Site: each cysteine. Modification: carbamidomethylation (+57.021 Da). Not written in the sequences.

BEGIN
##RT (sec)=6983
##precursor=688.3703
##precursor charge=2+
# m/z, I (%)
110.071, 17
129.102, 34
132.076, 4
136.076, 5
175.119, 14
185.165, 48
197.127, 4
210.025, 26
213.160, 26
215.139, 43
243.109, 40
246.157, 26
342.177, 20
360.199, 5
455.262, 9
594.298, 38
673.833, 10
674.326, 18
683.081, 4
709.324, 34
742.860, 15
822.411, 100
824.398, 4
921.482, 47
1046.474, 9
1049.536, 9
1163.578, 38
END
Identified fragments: 136.076 (Y immonium), 175.119 (y1), 185.165 (a2), 213.160 (b2), 243.109 (internal NQ), 342.177 (internal VNQ), 360.199 (y3), 455.262 (b4), 594.298 (y5), 709.324 (y6), 822.411 (y7), 921.482 (y8), 1049.536 (y9), 1163.578 (y10)
Matches:
1. IVNQVLDAYGQR (prob. 99%)
Modified residues: none | Theoretical neutral mass: 1374.7256 Da | Protein: Methyl-accepting chemotaxis transducer (PP_1488, Q88MT0) | Order taken from the database: I1-V2, A8-Y9, G10-Q11

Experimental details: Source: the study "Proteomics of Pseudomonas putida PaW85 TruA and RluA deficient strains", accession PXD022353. Organism(s): Pseudomonas putida KT2440. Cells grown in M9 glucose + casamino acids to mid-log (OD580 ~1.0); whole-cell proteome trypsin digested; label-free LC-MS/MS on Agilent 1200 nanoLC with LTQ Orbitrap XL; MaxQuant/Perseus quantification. Conditions of this sample: strain: PaW85 (KT2440 isogenic); material: whole cells; genotype: rluA deletion; medium: M9 glucose + casamino acids; time: mid-log phase. Enzyme used for proteolysis: trypsin. The measurements were made on LTQ Orbitrap XL.